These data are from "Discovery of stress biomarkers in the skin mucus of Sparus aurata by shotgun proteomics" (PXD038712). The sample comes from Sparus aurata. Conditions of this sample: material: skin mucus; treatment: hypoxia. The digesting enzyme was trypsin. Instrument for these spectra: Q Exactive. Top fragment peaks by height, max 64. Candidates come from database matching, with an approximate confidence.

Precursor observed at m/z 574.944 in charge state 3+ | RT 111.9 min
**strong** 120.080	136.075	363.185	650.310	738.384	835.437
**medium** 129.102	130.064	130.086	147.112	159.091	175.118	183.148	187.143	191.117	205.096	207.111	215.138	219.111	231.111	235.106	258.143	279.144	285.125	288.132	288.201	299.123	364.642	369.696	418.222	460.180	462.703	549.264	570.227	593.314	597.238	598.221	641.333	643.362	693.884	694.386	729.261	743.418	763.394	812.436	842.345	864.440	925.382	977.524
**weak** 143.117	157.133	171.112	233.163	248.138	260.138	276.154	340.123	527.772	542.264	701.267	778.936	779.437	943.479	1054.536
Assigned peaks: 147.11 y1 | 276.15 y2 | 363.19 y3 | 549.26 y4 | 650.31 y5 | 763.39 y6 | 864.44 y7 | 977.52 y8 | 129.10 y1-H2O | 130.09 y1-NH3 | 258.14 y2-H2O | 460.18 b4-H2O | 597.24 b5-H2O | 598.22 b5-NH3 | 299.12 b5-H2O++ | 729.26 b6-NH3 | 364.64 b6-H2O++ | 842.35 b7-NH3 | 248.14 a2 | 187.14 int. LT-CO | 207.11 int. FS-CO | 215.14 int. LT | 235.11 int. FS | 260.14 int. TW-CO | 288.13 int. TW | 340.12 int. SDH | 120.08 imm. F | 159.09 imm. W
First choice: QFSDHMLTITWSEK, probability 99%
Explained intensity: 55%
Backbone bonds with an ion: 8 of 13
Source protein: Branched-chain-amino-acid aminotransferase (BCAT2, A0A671XD21)
Position in protein: 104-117
Organism: Sparus aurata
Measured neutral mass: 1721.810 Da